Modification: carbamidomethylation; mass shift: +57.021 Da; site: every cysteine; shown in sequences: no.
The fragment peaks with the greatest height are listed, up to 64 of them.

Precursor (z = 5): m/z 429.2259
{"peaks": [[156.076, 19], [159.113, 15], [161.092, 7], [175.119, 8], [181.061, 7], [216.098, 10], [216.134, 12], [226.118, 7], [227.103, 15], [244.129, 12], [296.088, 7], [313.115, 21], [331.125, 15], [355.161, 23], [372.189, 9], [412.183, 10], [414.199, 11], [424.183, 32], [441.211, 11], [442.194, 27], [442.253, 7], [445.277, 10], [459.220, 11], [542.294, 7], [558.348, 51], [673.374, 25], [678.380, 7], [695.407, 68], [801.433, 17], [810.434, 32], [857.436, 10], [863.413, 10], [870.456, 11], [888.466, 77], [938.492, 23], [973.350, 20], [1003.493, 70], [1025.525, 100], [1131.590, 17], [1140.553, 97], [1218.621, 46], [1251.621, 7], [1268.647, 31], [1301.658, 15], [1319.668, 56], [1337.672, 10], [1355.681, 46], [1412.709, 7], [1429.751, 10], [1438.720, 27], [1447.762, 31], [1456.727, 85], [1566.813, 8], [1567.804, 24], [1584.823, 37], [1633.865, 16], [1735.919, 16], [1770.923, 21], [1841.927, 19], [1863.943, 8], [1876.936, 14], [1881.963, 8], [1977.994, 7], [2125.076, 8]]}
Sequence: KDQSVKTSKDSQDVQRRH [99%]
Modified residues: none
Elemental formula: C86H148N32O32
Bond coverage: 13 of 17
Protein: 26S rRNA (cytosine-C(5))-methyltransferase nsun-1 (nsun-1, Q9TYV5)
Location: 393-410
Taxon: Caenorhabditis elegans
Observed mass: 2141.093 Da
Specificity: one end was not made by the enzyme
Fragment matches: 156.076 y1, 216.098 QS internal, 216.134 a2, 226.118 b2-H2O, 227.103 b2-NH3, 244.129 b2, 313.115 DQS-H2O internal, 331.125 DQS internal, 355.161 b3-NH3, 372.189 b3, 441.211 b4-H2O, 442.194 b4-NH3, 445.277 KTSK internal, 459.220 b4, 678.380 y5-NH3, 695.407 y5, 810.434 y6, 857.436 b8-NH3, 938.492 y7, 1025.525 y8, 1140.553 y9, 1251.621 y10-NH3, 1268.647 y10, 1337.672 y11-H2O, 1355.681 y11, 1438.720 y12-H2O, 1456.727 y12, 1566.813 y13-H2O, 1567.804 y13-NH3, 1584.823 y13, 1770.923 y15, 1881.963 y16-NH3

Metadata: Sampled organism(s): Caenorhabditis elegans. The peptides result from digestion with chymotrypsin.